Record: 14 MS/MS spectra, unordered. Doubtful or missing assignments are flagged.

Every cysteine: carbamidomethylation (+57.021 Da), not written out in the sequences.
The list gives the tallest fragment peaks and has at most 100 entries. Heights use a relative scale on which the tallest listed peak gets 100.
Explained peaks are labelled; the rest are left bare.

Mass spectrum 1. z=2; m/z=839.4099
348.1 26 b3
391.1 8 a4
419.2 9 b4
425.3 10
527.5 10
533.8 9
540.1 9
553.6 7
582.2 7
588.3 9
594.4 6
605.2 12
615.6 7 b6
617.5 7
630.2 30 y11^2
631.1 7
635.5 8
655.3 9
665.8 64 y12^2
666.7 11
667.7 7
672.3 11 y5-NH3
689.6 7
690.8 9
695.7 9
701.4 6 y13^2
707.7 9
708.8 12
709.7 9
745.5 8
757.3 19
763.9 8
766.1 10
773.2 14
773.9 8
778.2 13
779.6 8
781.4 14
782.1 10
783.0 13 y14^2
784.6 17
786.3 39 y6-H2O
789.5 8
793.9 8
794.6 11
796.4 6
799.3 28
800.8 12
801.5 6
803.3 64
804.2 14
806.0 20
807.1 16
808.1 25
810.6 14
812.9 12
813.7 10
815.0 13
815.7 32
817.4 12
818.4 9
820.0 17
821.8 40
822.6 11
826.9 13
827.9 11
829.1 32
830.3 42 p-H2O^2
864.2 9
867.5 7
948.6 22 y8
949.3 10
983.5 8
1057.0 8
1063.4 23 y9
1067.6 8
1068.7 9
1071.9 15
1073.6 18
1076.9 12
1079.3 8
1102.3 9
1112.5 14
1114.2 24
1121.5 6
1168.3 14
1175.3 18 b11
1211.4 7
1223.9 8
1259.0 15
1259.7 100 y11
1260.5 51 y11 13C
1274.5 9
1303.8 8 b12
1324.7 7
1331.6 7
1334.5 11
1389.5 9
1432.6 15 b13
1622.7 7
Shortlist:
1. LYAAPVDGSDWQQ(deam)VK [0.80]
2. LYAAPVDGSDWQ(deam)QVK [0.15]
Organism: Serendipita vermifera; Precursor neutral mass: 1676.805 Da

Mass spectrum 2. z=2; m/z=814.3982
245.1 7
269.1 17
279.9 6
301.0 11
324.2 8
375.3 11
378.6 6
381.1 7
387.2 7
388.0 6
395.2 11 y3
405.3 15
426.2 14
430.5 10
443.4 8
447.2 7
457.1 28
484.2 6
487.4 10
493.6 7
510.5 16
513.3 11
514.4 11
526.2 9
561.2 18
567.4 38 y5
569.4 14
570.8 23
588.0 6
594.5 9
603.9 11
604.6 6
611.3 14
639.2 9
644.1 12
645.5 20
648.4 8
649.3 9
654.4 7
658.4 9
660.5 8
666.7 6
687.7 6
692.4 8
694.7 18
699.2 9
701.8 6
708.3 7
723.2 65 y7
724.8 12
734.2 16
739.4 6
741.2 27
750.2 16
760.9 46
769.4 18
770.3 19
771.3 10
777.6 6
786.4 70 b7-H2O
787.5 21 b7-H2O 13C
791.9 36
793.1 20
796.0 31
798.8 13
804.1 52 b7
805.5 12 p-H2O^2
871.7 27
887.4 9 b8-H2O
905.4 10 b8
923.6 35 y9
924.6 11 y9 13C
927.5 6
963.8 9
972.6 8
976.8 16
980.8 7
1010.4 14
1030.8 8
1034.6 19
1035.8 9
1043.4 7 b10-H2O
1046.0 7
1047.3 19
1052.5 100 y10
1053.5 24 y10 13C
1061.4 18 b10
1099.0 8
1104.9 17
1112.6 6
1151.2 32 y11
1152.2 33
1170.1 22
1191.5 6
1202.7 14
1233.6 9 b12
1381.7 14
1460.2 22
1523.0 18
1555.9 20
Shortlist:
1. TPDYVQ(deam)VTGVGDFTK [0.98]
Elemental formula: C73H110N16O26; Matched intensity: 33%; Organism: Serendipita vermifera; Precursor neutral mass: 1626.782 Da

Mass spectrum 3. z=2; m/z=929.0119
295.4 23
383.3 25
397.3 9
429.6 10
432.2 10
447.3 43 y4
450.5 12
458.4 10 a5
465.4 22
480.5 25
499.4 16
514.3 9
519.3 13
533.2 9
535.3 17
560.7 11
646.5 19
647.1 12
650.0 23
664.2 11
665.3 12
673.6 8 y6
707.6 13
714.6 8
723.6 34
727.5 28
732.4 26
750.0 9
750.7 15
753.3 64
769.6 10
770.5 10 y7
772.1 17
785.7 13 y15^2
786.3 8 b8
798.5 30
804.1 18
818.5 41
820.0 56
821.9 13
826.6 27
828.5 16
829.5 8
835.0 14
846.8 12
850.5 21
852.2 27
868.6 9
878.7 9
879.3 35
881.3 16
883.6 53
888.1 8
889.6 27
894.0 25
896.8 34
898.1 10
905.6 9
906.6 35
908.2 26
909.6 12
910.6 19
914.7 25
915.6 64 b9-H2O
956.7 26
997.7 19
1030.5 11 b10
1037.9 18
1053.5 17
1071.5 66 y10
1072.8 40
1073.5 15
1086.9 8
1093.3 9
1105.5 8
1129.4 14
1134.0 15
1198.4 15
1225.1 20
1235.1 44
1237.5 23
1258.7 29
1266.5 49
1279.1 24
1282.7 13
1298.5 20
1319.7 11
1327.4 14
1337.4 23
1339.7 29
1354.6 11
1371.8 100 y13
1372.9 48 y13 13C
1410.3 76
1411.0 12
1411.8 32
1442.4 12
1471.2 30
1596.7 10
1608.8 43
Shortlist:
1. STVVVN(deam)GQFPGPLISVNK [0.65]
2. STVVVNGQ(deam)FPGPLISVNK [0.30]
Organism: Serendipita vermifera; Precursor neutral mass: 1856.009 Da

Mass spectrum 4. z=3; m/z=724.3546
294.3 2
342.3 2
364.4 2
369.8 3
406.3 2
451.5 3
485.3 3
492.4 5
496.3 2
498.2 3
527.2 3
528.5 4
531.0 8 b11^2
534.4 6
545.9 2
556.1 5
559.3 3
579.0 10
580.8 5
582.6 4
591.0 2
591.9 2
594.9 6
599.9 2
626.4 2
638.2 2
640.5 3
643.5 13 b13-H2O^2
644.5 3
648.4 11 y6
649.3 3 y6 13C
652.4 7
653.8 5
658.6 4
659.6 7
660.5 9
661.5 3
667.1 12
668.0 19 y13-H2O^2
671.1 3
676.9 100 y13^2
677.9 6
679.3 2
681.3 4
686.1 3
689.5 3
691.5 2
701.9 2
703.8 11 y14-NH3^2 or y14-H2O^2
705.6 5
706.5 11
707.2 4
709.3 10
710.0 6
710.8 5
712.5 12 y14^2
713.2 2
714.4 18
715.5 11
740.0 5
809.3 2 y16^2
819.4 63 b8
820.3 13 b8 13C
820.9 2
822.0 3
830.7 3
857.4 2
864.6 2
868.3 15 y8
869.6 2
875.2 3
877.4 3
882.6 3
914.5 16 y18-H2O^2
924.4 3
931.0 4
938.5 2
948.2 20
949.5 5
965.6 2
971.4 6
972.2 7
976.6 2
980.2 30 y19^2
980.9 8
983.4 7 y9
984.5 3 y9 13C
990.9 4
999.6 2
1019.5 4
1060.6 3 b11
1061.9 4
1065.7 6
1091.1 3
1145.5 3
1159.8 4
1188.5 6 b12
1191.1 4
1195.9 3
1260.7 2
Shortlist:
1. VIIDLHGAPGSQN(deam)GYDNSGQK [0.95]
Elemental formula: C92H143N27O34; Matched intensity: 48%; Organism: Serendipita vermifera; Precursor neutral mass: 2170.042 Da

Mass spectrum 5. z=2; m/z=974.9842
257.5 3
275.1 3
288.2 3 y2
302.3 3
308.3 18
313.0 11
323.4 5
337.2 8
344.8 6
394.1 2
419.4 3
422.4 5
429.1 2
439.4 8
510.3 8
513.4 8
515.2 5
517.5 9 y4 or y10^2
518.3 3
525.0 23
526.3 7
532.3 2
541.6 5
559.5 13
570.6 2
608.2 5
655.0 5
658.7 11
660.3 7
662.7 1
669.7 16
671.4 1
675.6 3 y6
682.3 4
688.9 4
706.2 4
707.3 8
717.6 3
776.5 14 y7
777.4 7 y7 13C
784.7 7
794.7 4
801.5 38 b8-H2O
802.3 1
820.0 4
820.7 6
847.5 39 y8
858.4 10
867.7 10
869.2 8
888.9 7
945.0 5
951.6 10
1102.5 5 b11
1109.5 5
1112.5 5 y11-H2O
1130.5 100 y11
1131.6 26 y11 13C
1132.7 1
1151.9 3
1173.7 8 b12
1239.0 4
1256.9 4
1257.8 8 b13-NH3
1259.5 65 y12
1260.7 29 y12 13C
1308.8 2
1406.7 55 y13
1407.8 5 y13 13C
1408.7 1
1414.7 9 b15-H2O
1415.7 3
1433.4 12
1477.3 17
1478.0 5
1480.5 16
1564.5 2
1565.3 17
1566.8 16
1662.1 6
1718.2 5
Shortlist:
1. TIGLSAFQ(deam)PADATSANDLR [0.99]
Elemental formula: C83H133N23O31; Matched intensity: 51%; Organism: Serendipita vermifera; Precursor neutral mass: 1947.954 Da

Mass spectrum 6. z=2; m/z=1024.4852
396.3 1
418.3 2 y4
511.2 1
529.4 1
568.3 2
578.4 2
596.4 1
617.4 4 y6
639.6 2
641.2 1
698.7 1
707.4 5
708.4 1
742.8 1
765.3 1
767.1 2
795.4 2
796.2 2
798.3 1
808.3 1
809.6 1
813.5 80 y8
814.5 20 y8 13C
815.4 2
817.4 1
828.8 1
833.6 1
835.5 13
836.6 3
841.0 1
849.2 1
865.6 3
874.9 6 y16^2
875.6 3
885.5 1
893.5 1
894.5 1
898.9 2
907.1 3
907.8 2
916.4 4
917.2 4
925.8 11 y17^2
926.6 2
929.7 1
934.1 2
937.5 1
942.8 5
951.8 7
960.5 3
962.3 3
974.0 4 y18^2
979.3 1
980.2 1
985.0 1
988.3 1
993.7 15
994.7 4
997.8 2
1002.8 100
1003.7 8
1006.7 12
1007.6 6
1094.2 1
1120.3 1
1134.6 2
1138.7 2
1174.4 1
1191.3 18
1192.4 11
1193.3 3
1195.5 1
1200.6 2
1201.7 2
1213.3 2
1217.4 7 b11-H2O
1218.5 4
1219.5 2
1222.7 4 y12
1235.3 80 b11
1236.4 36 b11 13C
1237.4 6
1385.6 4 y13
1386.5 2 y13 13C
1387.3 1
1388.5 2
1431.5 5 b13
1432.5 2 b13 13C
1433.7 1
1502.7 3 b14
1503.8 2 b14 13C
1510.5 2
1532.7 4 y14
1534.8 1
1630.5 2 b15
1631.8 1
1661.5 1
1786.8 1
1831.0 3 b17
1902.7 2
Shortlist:
1. TPTSEFYNTGDPVAQSIAK and a sodium ion in place of a proton (+21.982 Da), position not fixed by the fragments [0.90]
Organism: Serendipita vermifera; Precursor neutral mass: 2046.956 Da

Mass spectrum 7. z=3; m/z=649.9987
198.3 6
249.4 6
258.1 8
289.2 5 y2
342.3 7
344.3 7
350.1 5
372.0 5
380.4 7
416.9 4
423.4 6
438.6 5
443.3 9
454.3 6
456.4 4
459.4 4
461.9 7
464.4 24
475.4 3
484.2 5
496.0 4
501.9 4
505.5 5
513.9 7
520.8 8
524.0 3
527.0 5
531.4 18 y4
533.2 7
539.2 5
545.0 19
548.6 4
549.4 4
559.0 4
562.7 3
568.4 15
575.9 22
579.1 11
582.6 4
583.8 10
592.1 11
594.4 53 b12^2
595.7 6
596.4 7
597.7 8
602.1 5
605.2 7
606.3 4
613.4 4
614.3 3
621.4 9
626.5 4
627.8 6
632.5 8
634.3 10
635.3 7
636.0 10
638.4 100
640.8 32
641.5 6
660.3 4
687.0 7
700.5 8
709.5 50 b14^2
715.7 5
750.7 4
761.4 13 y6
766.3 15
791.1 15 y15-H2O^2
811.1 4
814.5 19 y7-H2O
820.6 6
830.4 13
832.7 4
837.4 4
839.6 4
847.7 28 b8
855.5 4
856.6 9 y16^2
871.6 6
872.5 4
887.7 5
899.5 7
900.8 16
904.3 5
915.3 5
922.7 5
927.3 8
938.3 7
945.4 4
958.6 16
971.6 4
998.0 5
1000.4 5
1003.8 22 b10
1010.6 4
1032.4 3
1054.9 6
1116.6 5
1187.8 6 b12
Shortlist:
1. VHLPVDQ(deam)GGVLATENQNR [0.90]
Elemental formula: C82H134N26O29; Matched intensity: 25%; Organism: Serendipita vermifera; Precursor neutral mass: 1946.974 Da

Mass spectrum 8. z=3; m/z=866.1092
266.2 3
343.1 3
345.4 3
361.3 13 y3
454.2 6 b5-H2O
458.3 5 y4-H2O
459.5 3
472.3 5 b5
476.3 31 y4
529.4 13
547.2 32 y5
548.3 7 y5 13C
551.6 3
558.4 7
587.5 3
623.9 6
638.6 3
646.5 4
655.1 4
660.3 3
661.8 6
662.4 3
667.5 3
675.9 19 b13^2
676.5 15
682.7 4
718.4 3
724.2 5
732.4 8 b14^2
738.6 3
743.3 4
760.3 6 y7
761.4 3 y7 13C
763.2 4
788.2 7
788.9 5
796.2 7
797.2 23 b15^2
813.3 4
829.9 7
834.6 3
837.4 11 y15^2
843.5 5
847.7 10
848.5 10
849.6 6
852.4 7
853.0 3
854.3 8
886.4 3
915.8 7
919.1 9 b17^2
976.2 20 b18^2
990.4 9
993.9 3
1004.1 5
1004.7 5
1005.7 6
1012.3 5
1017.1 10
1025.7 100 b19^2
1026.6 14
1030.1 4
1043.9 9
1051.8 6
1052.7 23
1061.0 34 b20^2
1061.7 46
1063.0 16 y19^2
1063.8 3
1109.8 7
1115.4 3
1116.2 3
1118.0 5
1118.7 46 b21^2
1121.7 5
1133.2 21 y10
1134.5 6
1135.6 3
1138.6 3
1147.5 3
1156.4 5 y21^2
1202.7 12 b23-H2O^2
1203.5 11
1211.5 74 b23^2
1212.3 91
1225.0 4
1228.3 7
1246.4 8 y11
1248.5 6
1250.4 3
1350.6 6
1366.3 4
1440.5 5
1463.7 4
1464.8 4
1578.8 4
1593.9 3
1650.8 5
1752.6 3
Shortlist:
1. DGLSVPLKLVDNVLQ(deam)EDNVADGER [0.90]
2. DGLSVPLKLVDNVLQEDN(deam)VADGER [0.05]
Elemental formula: C110H182N30O42; Matched intensity: 49%; Organism: Serendipita vermifera; Precursor neutral mass: 2595.306 Da

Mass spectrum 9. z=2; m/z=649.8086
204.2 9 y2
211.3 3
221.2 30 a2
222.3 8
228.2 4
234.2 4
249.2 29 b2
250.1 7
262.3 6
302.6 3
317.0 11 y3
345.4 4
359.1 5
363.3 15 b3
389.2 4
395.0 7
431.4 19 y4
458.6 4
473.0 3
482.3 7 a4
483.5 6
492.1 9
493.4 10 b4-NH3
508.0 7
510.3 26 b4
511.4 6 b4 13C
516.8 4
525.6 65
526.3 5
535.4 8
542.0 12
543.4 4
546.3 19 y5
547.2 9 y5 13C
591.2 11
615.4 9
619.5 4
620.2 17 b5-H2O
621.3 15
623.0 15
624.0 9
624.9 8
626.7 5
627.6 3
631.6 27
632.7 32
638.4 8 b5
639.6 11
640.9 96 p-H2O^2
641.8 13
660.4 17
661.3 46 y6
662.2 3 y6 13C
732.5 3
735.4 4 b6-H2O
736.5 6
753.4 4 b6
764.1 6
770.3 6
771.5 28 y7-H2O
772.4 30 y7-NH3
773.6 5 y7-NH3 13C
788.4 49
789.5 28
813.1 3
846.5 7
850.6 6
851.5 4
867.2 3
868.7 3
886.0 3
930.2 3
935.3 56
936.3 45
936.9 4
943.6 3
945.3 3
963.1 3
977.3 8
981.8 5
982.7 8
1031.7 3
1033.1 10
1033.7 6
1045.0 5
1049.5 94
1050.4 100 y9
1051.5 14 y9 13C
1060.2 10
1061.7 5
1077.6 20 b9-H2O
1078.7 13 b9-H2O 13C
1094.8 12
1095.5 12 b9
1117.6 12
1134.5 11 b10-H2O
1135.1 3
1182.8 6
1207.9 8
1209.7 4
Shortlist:
1. TFNFQN(deam)DNLGK [0.90]
Elemental formula: C57H83N15O20; Matched intensity: 43%; Organism: Serendipita vermifera; Precursor neutral mass: 1297.603 Da

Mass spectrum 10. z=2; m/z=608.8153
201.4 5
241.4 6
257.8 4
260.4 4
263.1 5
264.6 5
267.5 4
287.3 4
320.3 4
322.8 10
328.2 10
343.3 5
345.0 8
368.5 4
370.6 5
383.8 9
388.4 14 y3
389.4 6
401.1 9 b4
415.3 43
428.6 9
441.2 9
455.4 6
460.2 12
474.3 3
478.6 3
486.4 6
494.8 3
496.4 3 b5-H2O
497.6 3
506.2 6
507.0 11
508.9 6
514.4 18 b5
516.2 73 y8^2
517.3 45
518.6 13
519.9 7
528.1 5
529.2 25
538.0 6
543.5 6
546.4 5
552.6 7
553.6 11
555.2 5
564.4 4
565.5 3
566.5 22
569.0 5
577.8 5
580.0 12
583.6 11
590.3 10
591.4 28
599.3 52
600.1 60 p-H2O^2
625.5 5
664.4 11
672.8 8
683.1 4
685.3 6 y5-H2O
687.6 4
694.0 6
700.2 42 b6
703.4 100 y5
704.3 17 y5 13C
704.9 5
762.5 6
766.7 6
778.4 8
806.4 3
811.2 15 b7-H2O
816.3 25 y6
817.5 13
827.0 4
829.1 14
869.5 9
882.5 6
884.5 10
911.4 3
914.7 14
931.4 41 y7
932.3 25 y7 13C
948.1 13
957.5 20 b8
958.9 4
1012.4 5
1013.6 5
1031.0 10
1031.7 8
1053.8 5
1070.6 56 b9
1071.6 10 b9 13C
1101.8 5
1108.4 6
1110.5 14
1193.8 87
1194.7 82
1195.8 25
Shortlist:
1. GQ(deam)VDLWEQIK [0.95]
Elemental formula: C55H85N13O18; Matched intensity: 37%; Organism: Serendipita vermifera; Precursor neutral mass: 1215.616 Da

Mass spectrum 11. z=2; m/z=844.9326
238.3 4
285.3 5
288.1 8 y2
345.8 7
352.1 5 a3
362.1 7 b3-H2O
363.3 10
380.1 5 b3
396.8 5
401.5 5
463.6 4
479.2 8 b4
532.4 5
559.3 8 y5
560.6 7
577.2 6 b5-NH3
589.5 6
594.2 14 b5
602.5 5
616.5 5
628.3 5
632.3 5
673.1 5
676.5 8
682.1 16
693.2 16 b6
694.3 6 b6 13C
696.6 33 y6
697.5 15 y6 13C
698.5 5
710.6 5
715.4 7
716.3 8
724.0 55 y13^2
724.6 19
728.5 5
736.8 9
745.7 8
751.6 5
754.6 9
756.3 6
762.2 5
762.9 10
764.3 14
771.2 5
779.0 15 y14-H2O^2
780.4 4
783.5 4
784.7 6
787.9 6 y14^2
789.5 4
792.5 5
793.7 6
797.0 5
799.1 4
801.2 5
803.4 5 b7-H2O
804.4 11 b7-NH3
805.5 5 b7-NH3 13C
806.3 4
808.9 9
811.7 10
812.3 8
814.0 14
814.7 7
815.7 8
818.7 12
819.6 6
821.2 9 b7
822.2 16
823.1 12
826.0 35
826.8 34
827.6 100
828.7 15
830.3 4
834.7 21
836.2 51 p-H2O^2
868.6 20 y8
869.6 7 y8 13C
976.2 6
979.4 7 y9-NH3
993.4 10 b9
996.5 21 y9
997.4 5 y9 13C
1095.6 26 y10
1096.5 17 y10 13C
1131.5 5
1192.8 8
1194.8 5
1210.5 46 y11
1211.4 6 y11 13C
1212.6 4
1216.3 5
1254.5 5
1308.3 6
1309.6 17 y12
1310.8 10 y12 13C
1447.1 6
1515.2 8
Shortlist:
1. NQHVN(deam)VQGDHASIIR [0.99]
Elemental formula: C70H113N25O24; Matched intensity: 43%; Organism: Serendipita vermifera; Precursor neutral mass: 1687.851 Da

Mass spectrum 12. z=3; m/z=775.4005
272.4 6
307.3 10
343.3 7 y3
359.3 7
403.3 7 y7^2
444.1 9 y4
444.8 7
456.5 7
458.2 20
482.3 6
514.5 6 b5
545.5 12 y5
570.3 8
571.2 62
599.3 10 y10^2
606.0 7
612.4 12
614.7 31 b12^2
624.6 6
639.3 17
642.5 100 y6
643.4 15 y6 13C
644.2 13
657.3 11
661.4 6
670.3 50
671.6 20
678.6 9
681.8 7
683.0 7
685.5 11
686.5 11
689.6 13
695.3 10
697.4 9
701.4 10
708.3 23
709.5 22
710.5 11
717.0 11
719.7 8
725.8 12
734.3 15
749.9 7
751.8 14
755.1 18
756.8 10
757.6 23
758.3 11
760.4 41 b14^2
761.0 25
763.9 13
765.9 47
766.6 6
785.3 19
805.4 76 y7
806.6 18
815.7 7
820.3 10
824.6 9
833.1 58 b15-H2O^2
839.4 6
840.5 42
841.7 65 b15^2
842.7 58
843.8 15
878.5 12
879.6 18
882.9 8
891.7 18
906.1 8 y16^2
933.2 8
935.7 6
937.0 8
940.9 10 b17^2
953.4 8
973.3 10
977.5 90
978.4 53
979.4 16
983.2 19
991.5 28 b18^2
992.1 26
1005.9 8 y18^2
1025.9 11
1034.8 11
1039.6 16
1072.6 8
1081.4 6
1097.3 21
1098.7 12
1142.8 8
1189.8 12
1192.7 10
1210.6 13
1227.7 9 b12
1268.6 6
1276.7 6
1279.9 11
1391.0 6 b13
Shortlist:
1. SINKADTLIDGVYQ(deam)YPTTPAR [0.90]
Elemental formula: C103H162N26O35; Matched intensity: 28%; Organism: Serendipita vermifera; Precursor neutral mass: 2323.180 Da

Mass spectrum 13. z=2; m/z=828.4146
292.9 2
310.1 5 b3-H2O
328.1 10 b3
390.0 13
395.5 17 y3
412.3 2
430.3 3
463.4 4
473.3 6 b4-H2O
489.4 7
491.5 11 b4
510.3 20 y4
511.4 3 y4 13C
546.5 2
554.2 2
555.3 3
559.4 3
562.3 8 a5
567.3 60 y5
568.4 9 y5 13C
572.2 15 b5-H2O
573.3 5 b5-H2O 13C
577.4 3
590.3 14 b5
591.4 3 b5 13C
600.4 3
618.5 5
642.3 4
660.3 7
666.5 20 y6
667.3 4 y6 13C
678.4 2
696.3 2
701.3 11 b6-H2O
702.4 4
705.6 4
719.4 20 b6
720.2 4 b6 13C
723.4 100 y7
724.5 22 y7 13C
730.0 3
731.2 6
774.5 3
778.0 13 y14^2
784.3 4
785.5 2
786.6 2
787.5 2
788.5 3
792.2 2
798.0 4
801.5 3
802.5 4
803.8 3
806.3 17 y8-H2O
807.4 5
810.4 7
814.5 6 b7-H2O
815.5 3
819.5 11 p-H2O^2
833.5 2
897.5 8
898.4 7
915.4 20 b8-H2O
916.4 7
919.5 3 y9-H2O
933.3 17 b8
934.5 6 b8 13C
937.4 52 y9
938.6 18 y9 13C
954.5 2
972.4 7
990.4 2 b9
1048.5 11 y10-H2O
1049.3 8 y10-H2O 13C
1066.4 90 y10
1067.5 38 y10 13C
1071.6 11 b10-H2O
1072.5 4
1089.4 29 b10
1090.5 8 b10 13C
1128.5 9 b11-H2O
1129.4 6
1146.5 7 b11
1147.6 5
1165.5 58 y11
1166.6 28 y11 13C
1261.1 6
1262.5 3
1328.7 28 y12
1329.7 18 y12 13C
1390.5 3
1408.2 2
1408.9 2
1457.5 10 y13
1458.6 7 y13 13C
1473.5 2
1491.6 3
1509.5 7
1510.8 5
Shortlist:
1. TPEYVQ(deam)ITGVGDFTK [0.99]
Elemental formula: C75H114N16O26; Matched intensity: 81%; Organism: Serendipita vermifera; Precursor neutral mass: 1654.815 Da

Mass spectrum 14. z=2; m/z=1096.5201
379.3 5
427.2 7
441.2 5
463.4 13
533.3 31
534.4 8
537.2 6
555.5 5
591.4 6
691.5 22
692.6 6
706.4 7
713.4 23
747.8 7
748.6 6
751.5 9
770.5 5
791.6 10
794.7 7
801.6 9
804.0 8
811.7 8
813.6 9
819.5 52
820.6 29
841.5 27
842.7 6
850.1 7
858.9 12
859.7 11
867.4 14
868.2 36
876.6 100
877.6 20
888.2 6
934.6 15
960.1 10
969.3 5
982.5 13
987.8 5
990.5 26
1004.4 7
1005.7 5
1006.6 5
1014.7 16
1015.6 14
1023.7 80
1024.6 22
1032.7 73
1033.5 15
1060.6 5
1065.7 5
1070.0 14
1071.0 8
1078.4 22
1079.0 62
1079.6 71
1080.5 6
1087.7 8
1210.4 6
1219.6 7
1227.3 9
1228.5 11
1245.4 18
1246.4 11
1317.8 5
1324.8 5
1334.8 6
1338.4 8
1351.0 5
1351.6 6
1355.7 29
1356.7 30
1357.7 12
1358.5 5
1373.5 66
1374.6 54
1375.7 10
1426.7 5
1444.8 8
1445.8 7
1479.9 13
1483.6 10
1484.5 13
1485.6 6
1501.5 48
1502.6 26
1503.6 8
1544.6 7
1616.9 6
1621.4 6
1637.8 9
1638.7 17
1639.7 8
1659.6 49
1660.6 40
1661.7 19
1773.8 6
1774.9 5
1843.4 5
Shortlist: unidentified
Precursor neutral mass: 2191.026 Da

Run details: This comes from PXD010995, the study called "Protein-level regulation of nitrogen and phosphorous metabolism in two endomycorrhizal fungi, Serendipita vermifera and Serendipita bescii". Origin (species): Serendipita vermifera MAFF 305830. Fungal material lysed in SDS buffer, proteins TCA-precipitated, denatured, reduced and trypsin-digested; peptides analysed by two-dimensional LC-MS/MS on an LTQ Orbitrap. The digesting enzyme was trypsin. Fragments were measured at unit resolution, so match them within 0.5 m/z.